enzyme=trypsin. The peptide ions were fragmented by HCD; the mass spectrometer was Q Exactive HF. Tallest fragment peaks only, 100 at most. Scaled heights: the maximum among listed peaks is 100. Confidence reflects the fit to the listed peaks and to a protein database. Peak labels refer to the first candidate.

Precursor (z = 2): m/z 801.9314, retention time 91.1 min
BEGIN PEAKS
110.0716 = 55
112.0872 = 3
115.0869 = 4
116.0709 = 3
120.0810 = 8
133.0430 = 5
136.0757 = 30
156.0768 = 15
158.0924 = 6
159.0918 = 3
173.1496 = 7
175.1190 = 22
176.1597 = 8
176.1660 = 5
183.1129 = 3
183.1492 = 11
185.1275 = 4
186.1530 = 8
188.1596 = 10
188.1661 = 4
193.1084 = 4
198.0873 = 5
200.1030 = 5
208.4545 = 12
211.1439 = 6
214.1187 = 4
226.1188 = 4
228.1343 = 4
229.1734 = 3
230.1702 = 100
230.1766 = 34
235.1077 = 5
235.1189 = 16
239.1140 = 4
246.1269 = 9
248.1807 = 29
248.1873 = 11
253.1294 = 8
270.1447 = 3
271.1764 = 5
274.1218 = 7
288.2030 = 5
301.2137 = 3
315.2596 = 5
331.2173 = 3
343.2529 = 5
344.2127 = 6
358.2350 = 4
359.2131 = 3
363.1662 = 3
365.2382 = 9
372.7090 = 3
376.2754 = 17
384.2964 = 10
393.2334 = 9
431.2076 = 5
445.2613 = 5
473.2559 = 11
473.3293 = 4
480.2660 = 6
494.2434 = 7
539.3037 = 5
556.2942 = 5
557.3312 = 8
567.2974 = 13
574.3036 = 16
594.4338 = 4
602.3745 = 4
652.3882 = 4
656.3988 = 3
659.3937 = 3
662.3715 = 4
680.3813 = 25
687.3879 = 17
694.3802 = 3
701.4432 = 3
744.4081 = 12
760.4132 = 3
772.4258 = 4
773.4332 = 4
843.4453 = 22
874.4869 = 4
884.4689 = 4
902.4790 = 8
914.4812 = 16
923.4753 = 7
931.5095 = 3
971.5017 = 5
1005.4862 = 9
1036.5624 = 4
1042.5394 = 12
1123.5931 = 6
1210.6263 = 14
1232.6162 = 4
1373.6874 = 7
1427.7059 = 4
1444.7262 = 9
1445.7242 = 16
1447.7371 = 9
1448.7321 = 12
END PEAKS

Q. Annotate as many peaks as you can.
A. 175.1190 -> y1 +R; 288.2030 -> y2 +L; 760.4132 -> y6; 923.4753 -> y7 +Y; 1036.5624 -> y8 +L; 1123.5931 -> y9 +S; 1210.6263 -> y10 +S; 393.2334 -> b1 +(tmt)-Y; 480.2660 -> b2 +S; 567.2974 -> b3 +S; 680.3813 -> b4 +L; 843.4453 -> b5 +Y; 914.4812 -> b6 +A; 1042.5394 -> b7 +Q; 158.0924 -> y1-NH3; 271.1764 -> y2-NH3; 431.2076 -> y3-NH3; 662.3715 -> b4-H2O; 365.2382 -> a1; 539.3037 -> a3; 652.3882 -> a4; 363.1662 -> internal-YAQ; 112.0872 -> imm. R-NH3; 133.0430 -> imm. C(cam); 136.0757 -> imm. Y; 230.1702 -> cleaved tag

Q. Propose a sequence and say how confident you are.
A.
1. (tmt)-YSSLYAQLC(cam)LR (prob. 0.99)

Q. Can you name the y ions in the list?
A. y1, y2, y6, y7, y8, y9 and y10.

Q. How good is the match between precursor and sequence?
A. Error +2.7 ppm vs. calculated m/z 801.9292.

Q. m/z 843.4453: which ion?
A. The peak at m/z 843.4453 comes from b5, that is, the first 5 residues (YSSLY), charge 1+.